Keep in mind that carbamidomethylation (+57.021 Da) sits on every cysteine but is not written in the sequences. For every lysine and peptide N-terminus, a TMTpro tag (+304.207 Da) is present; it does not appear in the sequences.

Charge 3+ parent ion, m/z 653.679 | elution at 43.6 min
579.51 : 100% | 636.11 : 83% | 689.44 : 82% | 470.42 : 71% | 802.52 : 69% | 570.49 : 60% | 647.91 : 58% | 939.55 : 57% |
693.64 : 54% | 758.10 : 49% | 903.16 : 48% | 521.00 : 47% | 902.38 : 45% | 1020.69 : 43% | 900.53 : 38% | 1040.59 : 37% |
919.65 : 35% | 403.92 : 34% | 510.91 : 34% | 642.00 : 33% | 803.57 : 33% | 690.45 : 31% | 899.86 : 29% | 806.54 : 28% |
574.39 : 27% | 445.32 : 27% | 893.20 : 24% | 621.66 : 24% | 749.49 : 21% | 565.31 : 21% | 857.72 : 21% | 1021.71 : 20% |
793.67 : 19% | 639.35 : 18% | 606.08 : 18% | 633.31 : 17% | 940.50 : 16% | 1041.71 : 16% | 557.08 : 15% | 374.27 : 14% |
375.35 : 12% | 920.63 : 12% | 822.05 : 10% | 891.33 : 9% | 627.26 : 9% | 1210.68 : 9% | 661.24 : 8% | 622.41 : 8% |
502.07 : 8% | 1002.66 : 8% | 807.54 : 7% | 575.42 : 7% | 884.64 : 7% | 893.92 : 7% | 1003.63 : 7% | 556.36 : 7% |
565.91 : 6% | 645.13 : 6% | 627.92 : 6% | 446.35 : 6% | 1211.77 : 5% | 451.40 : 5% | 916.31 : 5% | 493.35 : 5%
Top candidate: STQQGLTHIDEAGAAR, 0.99
PTMs: only the fixed ones
Formula: C75[13C]7H136N24[15N]2O29
Monoisotopic mass: 1958.0142 Da
Matched intensity: 69%
Backbone bonds with an ion: 13 of 15
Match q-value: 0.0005
Species: Streptomyces venezuelae
Neutral mass: 1958.015 Da
What each peak is: {"374.27": "y4", "445.32": "y5", "574.39": "y6", "689.44": "y7", "802.52": "y8", "939.55": "y9", "470.42": "y9++", "1040.59": "y10", "521.00": "y10++", "1210.68": "y12", "606.08": "y12++", "493.35": "b2", "749.49": "b4", "806.54": "b5", "919.65": "b6", "1020.69": "b7", "579.51": "b8++", "636.11": "b9++", "693.64": "b10++", "758.10": "b11++", "793.67": "b12++", "822.05": "b13++", "857.72": "b14++", "893.20": "b15++", "556.36": "y6-H2O", "1002.66": "b7-H2O", "647.91": "precursor-H2O+++", "446.35": "y5 iso1", "575.42": "y6 iso1", "690.45": "y7 iso1", "803.57": "y8 iso1", "807.54": "b5 iso1", "920.63": "b6 iso1", "940.50": "y9 iso1", "1021.71": "b7 iso1", "1041.71": "y10 iso1", "1211.77": "y12 iso1"}

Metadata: The biological source of the sample is Streptomyces venezuelae. The study asks how the response regulator MtrA controls development in Streptomyces venezuelae, whose deletion mutant is bald on R2YE but sporulates on MYM agar. Wild-type and mtrA deletion strains were grown on MYM or R2YE (without glucose) agar and compared by TMT-multiplexed proteomics. Experimental condition: strain: NRRL B-65442; material: mycelium from agar colonies; time: 5 days; mixed channels: wild type and mtrA deletion, each on MYM agar and R2YE agar; genome: NZ_CP018074.1. The proteins had been digested by trypsin. The fragmentation method was CID, and the measurements were made on Orbitrap Eclipse. Fragment m/z values are accurate only to about 0.5.